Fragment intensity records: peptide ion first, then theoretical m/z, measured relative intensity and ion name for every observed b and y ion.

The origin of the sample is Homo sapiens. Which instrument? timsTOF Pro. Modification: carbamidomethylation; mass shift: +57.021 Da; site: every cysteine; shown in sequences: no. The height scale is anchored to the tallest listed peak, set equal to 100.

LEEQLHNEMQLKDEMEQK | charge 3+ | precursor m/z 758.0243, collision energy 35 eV
[275.171,65] (y2)
[372.177,71] (b3)
[500.235,49] (b4)
[510.755,75] (y8++)
[626.785,42] (b10++)
[640.305,100] (y10++)
[664.297,66] (y5)
[750.378,61] (b6)
[761.847,88] (y12++)
[779.324,56] (y6)
[830.377,70] (y13++)
[907.419,41] (y7)
[950.948,58] (y15++)
[993.464,26] (b8)
[1015.470,82] (y16++)
[1020.503,53] (y8)
[1063.480,65] (b17++)

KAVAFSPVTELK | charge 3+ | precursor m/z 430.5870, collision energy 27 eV
[260.197,55] (y2)
[299.208,74] (b3)
[343.708,80] (y6++)
[370.245,95] (b4)
[451.261,38] (b9++)
[490.287,46] (y4)
[517.313,45] (b5)
[589.356,37] (y5)
[604.345,82] (b6)
[686.408,100] (y6)
[773.440,46] (y7)
[800.466,32] (b8)

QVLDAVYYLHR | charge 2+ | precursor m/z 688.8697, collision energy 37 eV
[228.134,21] (b2)
[312.178,15] (y2)
[341.218,11] (b3)
[425.262,2] (y3)
[456.245,19] (b4)
[527.282,15] (b5)
[588.325,15] (y4)
[751.389,100] (y5)
[850.457,27] (y6)
[921.494,22] (y7)
[1036.521,18] (y8)
[1149.605,23] (y9)
[1248.674,17] (y10)

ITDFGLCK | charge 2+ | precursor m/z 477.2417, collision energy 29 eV
[307.143,87] (y2)
[477.249,38] (y4)
[534.256,39] (b5)
[624.317,39] (y5)
[739.344,100] (y6)
[807.371,46] (b7)
[840.392,18] (y7)

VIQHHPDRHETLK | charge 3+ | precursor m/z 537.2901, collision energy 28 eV
[361.245,100] (y3)
[478.277,88] (b4)
[627.346,48] (y5)
[699.355,73] (y11++)
[783.447,100] (y6)
[995.527,18] (y8)